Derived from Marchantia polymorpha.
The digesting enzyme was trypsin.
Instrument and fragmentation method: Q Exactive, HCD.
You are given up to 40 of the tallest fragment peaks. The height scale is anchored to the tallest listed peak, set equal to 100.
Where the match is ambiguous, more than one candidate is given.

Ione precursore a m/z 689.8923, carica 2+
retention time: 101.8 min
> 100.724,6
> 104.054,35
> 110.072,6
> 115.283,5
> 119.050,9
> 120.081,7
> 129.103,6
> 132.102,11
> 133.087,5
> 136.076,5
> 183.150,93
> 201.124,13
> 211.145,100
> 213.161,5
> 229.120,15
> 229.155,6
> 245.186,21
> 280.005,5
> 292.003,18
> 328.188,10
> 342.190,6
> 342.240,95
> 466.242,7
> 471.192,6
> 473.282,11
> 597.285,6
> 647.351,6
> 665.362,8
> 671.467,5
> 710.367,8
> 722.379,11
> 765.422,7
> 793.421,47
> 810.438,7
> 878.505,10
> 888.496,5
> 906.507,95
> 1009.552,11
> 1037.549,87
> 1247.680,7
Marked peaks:
imm M: 104.05
imm H: 110.07
y1: 132.10
PL-28 internal: 183.15
a2: 201.12
PL internal: 211.15
LV internal: 213.16
b2: 229.12
y2: 245.19
b3: 328.19
y3: 342.24
y4: 473.28
b6-18: 647.35
b6: 665.36
b7: 722.38
a8: 765.42
b8: 793.42
b9-18: 888.50
b9: 906.51
a10: 1009.55
b10: 1037.55
b12: 1247.68
Potential peptides: {"DLVLSHGALMPLL": 0.99}
Modified residues: none
Intensity explained: 85%
Backbone bonds with an ion: 9 of 12
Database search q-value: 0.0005
Source protein: Importin subunit alpha (AXG93_154s1720, A0A176VIB3)
Location: 194-206
Species: Marchantia polymorpha
Precursor neutral mass: 1377.770 Da